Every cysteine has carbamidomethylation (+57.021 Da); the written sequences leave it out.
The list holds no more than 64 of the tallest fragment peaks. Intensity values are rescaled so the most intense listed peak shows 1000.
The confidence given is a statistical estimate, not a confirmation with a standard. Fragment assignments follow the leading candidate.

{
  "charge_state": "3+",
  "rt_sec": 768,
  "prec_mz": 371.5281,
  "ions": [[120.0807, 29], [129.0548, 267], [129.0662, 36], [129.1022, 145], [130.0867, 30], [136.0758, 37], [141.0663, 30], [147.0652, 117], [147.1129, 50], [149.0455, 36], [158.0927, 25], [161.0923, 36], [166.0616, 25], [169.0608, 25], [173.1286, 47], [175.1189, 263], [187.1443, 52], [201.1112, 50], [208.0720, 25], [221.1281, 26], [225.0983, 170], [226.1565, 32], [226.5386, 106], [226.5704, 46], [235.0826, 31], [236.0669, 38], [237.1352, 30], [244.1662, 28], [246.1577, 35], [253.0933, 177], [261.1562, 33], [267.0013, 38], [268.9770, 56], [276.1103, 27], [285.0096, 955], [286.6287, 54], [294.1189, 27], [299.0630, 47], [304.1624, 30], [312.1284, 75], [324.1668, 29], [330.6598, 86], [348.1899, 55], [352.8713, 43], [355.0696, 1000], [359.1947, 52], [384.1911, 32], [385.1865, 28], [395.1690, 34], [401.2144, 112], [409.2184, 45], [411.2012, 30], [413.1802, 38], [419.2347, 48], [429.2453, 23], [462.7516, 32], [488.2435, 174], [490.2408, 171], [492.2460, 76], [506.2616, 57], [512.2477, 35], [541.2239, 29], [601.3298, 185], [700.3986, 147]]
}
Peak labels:
175.1189: y1 +R
304.1624: y2 +E
401.2144: y3 +P
201.1112: y3^2
488.2435: y4 +S
601.3298: y5 +L
700.3986: y6 +V
419.2347: y7^2 +H
462.7516: y8^2 +S
506.2616: y9^2 +S
413.1802: b4
512.2477: b5 +V
158.0927: y1-17
384.1911: y3-17
395.1690: b4-18
161.0923: a2
385.1865: a4
294.1189: internal SSH-18
312.1284: internal SSH
324.1668: internal SHV
411.2012: internal SSHV
Proposed peptide: TSSHVLSPER (0.99)
Formula: C46H77N15O17 | Theoretical neutral mass: 1111.5622 Da | Share of listed intensity explained: 25% | Cleavages seen: 9 of 9 | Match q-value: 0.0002 | Source protein: Uricase (FOMPIDRAFT_1026455, S8EVI9) | Residues: 73-82 | Neutral mass: 1111.562 Da

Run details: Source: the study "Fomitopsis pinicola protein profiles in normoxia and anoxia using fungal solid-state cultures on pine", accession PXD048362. The sample is from Fomitopsis pinicola. Cleavage enzyme: trypsin. Data acquired on Orbitrap Exploris 480.